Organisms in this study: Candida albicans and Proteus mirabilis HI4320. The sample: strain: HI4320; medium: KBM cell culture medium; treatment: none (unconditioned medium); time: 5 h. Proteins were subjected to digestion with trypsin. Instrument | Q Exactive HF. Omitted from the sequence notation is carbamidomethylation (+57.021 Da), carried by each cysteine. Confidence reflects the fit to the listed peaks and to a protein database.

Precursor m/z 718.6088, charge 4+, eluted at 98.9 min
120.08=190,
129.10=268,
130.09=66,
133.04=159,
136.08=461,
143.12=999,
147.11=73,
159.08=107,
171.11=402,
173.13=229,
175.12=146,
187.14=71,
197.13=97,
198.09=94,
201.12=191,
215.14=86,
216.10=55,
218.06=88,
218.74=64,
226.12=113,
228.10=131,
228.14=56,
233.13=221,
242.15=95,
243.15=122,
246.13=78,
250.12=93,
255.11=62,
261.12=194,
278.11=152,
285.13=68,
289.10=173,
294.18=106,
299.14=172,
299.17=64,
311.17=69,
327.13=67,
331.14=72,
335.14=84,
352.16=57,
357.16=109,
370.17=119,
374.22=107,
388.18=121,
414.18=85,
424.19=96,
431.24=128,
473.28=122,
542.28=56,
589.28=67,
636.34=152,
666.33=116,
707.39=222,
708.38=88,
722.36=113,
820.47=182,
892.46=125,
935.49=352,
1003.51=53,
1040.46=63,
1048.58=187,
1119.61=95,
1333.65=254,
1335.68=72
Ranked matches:
1. GIAGCLTVTPYYNKPSQEGLYQHFK - 90%
Modified residues: only the fixed ones | Mass error: -0.0 ppm | Explained intensity: 44% | From protein: 4-hydroxy-tetrahydrodipicolinate synthase (dapA, B4EY78) | Position in protein: 102-126 | Protein's organism: Proteus mirabilis | Measured neutral mass: 2870.406 Da | Residues whose order the peaks leave open: G1-I2, C5-K14, P15-E18, G19-L20, Y21-Q22
Ions assigned: 143.12 a2 | 136.08 imm(Y) | 171.11 b2 | 129.10 y1-H2O | 1333.65 y11 | 120.08 imm(F) | 289.10 internal-AGC | 133.04 imm(C(cam)) | 431.24 y3 | 892.46 y7 | 666.33 internal-PYYNK | 722.36 y5 | 294.18 y2 | 424.19 internal-PYY | 242.15 b3 | 147.11 y1 | 331.14 internal-GCL | 130.09 y1-NH3 | 299.17 b4 | 542.28 y4-NH3 | 1003.51 y8-H2O
Probably mixed in: TGSAALDLAYVAAGR (2+), giving 159.08 b2 | 175.12 y1 | 374.22 y4 | 388.18 b5 | 473.28 y5 | 636.34 y6 | 707.39 y7 | 820.47 y8 | 935.49 y9 | 1048.58 y10 | 1119.61 y11